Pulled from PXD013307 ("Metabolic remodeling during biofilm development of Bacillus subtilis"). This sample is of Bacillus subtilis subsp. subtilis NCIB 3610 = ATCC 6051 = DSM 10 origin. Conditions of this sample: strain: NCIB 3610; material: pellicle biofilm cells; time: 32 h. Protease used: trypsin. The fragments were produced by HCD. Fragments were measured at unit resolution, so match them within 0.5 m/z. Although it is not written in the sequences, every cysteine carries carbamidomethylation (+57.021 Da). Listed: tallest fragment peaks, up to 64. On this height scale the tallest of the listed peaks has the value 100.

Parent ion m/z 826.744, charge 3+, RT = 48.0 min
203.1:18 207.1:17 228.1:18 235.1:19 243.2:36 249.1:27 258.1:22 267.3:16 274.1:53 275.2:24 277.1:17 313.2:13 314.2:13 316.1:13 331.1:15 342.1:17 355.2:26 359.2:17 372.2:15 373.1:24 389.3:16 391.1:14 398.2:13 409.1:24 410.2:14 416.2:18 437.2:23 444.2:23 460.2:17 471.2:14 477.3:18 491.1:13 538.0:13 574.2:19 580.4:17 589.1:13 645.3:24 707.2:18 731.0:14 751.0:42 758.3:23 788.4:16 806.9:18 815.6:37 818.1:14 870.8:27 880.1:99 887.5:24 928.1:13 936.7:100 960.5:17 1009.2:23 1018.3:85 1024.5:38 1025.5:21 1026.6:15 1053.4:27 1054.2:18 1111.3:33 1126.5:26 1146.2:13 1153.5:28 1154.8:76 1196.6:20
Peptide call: GLSDAYIEESFLEHELANANKK
P(correct): 99%
Modified residues: none
Calculated monoisotopic mass: 2477.2074 Da
Explained intensity: 54%
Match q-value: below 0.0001
Protein match: Toxin YeeF (yeeF, O31506)
Observed mass: 2477.210 Da
Residues the ladder does not order: G1-L2, F11-L12
Marked peaks:
936.7 y16++
880.1 y15++
1018.3 y17++
1154.8 y20++
751.0 y13++
1024.5 y9
815.6 y14++
1111.3 y19++
1153.5 y10
1053.4 y18++
355.2 b4-H2O
275.2 y2
645.3 y6
887.5 y8
373.1 b4
758.3 y7
444.2 b5 or y8++
258.1 b3
1025.5 y9 M+1
574.2 y5
707.2 y12++
460.2 y4
389.3 y3
372.2 y3-NH3